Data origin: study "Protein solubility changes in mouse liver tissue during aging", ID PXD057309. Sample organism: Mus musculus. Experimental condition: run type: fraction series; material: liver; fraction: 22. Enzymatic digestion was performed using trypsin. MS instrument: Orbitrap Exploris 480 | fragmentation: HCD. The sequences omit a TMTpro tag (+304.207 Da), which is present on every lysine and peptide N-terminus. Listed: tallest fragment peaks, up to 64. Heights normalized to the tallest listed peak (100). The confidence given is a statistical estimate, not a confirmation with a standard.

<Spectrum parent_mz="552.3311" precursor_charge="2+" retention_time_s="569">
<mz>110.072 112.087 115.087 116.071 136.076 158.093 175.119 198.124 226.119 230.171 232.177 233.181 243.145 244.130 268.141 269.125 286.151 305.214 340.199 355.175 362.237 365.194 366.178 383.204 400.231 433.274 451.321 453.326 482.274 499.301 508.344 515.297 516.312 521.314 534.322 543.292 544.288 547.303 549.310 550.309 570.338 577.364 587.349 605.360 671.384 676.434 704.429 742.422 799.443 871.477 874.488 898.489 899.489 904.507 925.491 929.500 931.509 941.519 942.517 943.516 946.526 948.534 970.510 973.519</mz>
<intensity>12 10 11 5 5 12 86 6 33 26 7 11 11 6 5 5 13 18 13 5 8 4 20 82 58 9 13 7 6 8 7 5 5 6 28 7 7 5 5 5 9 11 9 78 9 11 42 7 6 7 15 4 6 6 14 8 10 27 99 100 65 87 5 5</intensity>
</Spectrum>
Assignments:
- 175.119: y1 +R
- 400.231: y3 +PQ
- 499.301: y4 +V
- 570.338: y5 +A
- 671.384: y6 +T
- 742.422: y7 +A
- 362.237: b1 +G
- 433.274: b2 +A
- 534.322: b3 +T
- 605.360: b4 +A
- 704.429: b5 +V
- 158.093: y1-NH3
- 286.151: y2-NH3
- 383.204: y3-NH3
- 482.274: y4-NH3
- 516.312: b3-H2O
- 587.349: b4-H2O
- 577.364: a4
- 676.434: a5
- 226.119: internal ATA-H2O
- 244.130: internal ATA
- 112.087: Imm-R-NH3
- 305.214: intact tag
Peptide call: GATAVPQR, firm
Mods: only the fixed ones | Calculated mass: 1102.6419 Da | Share of listed intensity explained: 45% | Bond coverage: 6 of 7 | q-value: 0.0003 | Neutral mass: 1102.648 Da